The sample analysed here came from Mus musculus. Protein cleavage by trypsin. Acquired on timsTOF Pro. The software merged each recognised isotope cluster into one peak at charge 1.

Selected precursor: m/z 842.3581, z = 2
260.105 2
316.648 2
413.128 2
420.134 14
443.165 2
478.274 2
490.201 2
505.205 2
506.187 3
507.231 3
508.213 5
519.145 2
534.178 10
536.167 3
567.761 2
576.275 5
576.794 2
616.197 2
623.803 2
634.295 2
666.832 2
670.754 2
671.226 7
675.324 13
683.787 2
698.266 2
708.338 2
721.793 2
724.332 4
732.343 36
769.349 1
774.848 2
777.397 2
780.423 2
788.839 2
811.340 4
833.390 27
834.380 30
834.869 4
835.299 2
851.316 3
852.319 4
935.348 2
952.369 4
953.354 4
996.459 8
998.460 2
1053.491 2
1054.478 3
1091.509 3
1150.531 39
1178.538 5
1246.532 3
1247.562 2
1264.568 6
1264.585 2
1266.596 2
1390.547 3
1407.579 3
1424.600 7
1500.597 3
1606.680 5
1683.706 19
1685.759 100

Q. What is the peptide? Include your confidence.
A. C(cam)VC(cam)NPGYTGPAC(cam)ATR, probability 99%

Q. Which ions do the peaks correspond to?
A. 1150.531 (y11); 732.343 (y7); 833.390 (y8); 1683.706 (p); 420.134 (b3); 675.324 (y6); 534.178 (b4); 996.459 (y9); 671.226 (b6-NH3); 1424.600 (y13); 1264.568 (y12); 952.369 (b8); 851.316 (b7); 1407.579 (y13-NH3); 507.231 (y4); 506.187 (a4); 1390.547 (b13-H2O); 260.105 (b2); 490.201 (y4-NH3); 1053.491 (y10); 935.348 (b8-NH3); 1247.562 (y12-NH3)